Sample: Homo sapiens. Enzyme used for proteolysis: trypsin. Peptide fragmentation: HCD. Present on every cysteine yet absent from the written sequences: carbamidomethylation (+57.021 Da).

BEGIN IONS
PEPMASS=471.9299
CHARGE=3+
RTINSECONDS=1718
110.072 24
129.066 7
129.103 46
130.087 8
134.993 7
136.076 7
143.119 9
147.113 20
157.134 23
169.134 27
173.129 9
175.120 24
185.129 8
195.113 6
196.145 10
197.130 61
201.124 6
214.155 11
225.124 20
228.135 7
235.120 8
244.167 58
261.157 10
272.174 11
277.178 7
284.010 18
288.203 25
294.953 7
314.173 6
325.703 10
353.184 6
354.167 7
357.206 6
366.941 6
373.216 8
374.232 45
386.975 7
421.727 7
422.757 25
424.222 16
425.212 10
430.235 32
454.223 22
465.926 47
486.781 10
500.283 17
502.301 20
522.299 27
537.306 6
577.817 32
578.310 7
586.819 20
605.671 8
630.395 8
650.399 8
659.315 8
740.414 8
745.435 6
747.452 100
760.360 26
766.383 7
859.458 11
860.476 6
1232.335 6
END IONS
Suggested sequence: QLEAINDKLQNK
Confidence in the match: 99%
PTMs: none
Formula: C60H104N18O21
Error: +3.9 ppm
Cleavages seen: 10 of 11
Species: Homo sapiens
Residues whose order the peaks leave open: Q1-L2
Fragment assignments: 147.113 -> y1, 261.157 -> y2, 195.113 -> y3²⁺, 502.301 -> y4, 630.395 -> y5, 745.435 -> y6, 373.216 -> y6²⁺, 859.458 -> y7, 430.235 -> y7²⁺, 486.781 -> y8²⁺, 522.299 -> y9²⁺, 586.819 -> y10²⁺, 129.103 -> y1-H2O, 130.087 -> y1-NH3, 421.727 -> y7-NH3²⁺, 577.817 -> y10-H2O²⁺, 578.310 -> y10-NH3²⁺, 225.124 -> b2-NH3, 353.184 -> b3-H2O, 354.167 -> b3-NH3, 424.222 -> b4-H2O, 537.306 -> b5-H2O, 766.383 -> b7-H2O, 214.155 -> a2, 465.926 -> precursor-H2O³⁺, 314.173 -> int(LEA)